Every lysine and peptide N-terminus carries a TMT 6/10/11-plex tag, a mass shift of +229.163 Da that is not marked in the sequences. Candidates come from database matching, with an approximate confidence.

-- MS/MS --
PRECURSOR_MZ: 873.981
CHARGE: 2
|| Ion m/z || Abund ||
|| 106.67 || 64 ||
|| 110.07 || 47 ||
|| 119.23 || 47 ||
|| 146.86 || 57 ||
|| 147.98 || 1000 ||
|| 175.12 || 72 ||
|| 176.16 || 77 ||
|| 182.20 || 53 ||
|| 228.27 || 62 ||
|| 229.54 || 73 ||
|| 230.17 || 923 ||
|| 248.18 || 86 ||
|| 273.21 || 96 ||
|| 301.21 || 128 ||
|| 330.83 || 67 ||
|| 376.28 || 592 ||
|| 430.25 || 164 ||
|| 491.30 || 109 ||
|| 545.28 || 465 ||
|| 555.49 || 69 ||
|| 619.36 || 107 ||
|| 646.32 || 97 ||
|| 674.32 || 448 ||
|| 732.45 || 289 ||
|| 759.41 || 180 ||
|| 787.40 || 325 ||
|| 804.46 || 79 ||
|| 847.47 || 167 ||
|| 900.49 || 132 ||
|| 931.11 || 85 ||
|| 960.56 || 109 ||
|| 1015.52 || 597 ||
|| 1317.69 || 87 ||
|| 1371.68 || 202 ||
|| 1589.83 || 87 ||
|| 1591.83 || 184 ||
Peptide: AEDELLDLQDK
Confidence in the match: 0.99
Mods: only the fixed ones
Elemental formula: C70[13C]8H129N15[15N]2O27
Matched intensity: 69%
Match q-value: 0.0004
Identified fragments: 230.17 whole tag | 273.21 a1 | 301.21 b1 | 376.28 y1 | 430.25 b2 | 491.30 y2 | 545.28 b3 | 619.36 y3 | 646.32 a4 | 674.32 b4 | 732.45 y4 | 759.41 a5 | 787.40 b5 | 847.47 y5 | 900.49 b6 | 960.56 y6 | 1015.52 b7 | 1371.68 b10

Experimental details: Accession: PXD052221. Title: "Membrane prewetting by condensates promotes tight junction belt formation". Organism(s): Canis lupus familiaris. Recorded for this sample: strain: MDCK-II. The proteins had been digested by trypsin. Instrument of acquisition: Orbitrap Fusion Lumos.